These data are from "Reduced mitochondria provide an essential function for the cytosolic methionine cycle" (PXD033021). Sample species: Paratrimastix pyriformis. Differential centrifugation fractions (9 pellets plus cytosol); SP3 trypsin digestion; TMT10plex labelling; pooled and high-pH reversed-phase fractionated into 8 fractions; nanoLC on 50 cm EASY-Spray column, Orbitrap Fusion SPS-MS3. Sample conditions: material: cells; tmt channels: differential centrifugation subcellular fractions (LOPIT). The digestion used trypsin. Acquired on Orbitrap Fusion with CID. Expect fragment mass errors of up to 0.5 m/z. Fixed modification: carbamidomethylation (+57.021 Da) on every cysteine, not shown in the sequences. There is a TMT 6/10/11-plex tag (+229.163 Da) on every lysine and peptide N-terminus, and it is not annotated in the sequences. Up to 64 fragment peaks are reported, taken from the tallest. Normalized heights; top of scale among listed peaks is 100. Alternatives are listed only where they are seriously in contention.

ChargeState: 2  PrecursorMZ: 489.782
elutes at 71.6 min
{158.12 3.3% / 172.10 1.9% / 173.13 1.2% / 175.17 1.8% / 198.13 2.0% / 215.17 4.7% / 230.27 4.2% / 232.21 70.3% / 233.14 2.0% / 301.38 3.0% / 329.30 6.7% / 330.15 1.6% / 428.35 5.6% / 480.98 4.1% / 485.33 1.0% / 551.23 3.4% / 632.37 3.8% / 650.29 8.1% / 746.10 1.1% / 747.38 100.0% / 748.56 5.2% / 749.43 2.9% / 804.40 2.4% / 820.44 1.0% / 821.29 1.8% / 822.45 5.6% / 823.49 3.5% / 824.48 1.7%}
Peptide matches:
1. VVGFDGR, near certain
PTMs: only the fixed ones
Molecular formula: C41[13C]4H72N11[15N]O12
Calculated monoisotopic mass: 977.5497 Da
Share of listed intensity explained: 85%
Bonds covered: 5 of 6
Protein: Actin binding protein (PAPYR_5280, A0ABQ8UHQ0)
Precursor neutral mass: 977.549 Da
Order taken from the database: F4-D5
Fragment annotation:
mz,ion
158.12,y(1)-NH3
175.17,y(1)
215.17,y(2)-NH3
232.21,y(2)
329.30,b(1)
428.35,b(2)
480.98,precursor-H2O++
485.33,b(3)
551.23,y(5)
650.29,y(6)
747.38,b(5)
748.56,b(5) isotope
804.40,b(6)